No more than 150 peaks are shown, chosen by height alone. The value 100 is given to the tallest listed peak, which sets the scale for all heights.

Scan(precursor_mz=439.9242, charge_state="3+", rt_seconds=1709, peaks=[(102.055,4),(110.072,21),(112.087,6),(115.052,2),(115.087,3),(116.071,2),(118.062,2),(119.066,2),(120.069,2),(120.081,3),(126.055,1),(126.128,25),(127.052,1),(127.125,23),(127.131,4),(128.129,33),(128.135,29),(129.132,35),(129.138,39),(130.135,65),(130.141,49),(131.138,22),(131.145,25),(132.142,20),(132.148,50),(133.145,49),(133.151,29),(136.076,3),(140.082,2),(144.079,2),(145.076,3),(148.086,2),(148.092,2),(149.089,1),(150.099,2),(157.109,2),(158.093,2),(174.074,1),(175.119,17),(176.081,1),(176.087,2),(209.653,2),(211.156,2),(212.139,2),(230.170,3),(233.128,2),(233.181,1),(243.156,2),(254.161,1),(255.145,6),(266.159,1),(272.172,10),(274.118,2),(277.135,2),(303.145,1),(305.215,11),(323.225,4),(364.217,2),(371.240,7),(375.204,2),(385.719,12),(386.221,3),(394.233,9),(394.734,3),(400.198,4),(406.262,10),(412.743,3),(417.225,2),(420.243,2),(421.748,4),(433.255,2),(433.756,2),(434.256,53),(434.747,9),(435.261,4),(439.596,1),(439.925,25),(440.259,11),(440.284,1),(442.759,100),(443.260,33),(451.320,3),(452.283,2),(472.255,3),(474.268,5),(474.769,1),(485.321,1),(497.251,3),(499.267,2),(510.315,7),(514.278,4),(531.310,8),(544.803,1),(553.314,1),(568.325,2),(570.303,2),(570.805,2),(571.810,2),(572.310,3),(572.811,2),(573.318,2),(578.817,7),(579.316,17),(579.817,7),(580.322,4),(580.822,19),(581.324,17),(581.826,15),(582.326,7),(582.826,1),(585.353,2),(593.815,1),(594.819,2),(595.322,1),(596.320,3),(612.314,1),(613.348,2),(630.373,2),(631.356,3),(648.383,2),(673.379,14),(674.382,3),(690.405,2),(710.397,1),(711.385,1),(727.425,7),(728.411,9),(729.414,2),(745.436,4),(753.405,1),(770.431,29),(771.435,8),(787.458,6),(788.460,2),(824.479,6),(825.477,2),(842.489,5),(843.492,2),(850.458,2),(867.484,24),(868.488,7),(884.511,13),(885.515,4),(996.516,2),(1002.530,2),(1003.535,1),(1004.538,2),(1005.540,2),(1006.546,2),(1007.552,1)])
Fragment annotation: 175.119 = y1+ +R, 272.172 = y2+ +P, 371.240 = y3+ +V, 690.405 = y5+ +YR, 787.458 = y6+ +P, 394.233 = y6++, 884.511 = y7+ +P, 442.759 = y7++, 434.256 = b1+ +[+304.2071]-E, 531.310 = b2+ +P, 474.268 = b5++ +PYR, 157.109 = y1-H2O+, 158.093 = y1-NH3+, 254.161 = y2-H2O+, 255.145 = y2-NH3+, 510.315 = y4-NH3+, 673.379 = y5-NH3+, 770.431 = y6-NH3+, 385.719 = y6-NH3++, 867.484 = y7-NH3+, 406.262 = a1+, 439.925 = precursor+++, 417.225 = internal PYR, 514.278 = internal PPYR, 613.348 = internal PPYRV, 710.397 = internal PPYRVP, 102.055 = imm. E, 112.087 = imm. R-NH3, 136.076 = imm. Y, 305.215 = whole tag, 126.128 = reporter, 127.125 = reporter, 127.131 = reporter, 128.129 = reporter, 128.135 = reporter, 129.132 = reporter, 129.138 = reporter, 130.135 = reporter, 130.141 = reporter, 131.138 = reporter, 131.145 = reporter, 132.142 = reporter, 132.148 = reporter, 133.145 = reporter, 133.151 = reporter, 386.221 = y6-NH3++ iso1, 394.734 = y6++ iso1, 435.261 = b1+ iso1, 440.259 = precursor+++ iso1, 443.260 = y7++ iso1, 474.769 = b5++ iso1, 674.382 = y5-NH3+ iso1, 771.435 = y6-NH3+ iso1, 788.460 = y6+ iso1, 868.488 = y7-NH3+ iso1, 885.515 = y7+ iso1
Rank 1: [+304.2071]-EPPYRVPR, secure
Matched intensity: 75%
Protein match: Matrin-3 (MATR3, P43243)
Taxon: Homo sapiens
Measured neutral mass: 1316.751 Da

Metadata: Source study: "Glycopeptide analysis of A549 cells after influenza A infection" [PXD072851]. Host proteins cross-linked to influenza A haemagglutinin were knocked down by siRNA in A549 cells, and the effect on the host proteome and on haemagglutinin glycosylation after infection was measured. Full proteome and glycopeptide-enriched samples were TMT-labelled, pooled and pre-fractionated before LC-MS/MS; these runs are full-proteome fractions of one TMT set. The enzyme used for digestion was trypsin. Fragmentation by HCD.